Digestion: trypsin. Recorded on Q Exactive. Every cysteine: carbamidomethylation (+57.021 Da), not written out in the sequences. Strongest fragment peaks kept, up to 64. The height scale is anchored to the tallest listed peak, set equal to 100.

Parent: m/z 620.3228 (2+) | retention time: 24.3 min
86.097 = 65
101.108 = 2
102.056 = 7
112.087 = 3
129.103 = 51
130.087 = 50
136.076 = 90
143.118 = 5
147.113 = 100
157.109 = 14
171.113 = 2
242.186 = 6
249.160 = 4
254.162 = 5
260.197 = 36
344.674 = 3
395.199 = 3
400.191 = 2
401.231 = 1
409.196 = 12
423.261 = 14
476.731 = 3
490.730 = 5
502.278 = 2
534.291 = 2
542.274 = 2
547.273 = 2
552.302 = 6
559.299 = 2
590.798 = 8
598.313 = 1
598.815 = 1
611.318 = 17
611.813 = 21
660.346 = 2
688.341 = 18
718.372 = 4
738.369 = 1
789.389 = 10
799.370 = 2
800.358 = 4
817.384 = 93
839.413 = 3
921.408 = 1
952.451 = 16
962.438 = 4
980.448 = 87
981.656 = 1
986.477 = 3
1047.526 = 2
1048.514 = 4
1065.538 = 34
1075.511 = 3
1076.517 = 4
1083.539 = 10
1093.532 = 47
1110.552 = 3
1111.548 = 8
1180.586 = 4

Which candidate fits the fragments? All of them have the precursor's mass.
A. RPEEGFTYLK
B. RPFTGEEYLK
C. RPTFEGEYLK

Answer: B
Matched b and y fragment ions: 13 for A, 21 for B and 18 for C.

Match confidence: very strong, 99%
Annotated peaks:
147.113,y1
260.197,y2
423.261,y3
552.302,y4
738.369,y6
839.413,y7
986.477,y8
1083.539,y9
542.274,y9++
254.162,b2
401.231,b3
502.278,b4
559.299,b5
688.341,b6
344.674,b6++
817.384,b7
409.196,b7++
980.448,b8
490.730,b8++
1093.532,b9
547.273,b9++
129.103,y1-H2O
130.087,y1-NH3
242.186,y2-H2O
534.291,y4-H2O
799.370,b7-H2O
800.358,b7-NH3
400.191,b7-H2O++
962.438,b8-H2O
660.346,a6
789.389,a7
952.451,a8
1065.538,a9
611.318,p-H2O++
611.813,p-NH3++
86.097,immonium L/I
101.108,immonium K
102.056,immonium E
112.087,immonium R-NH3
136.076,immonium Y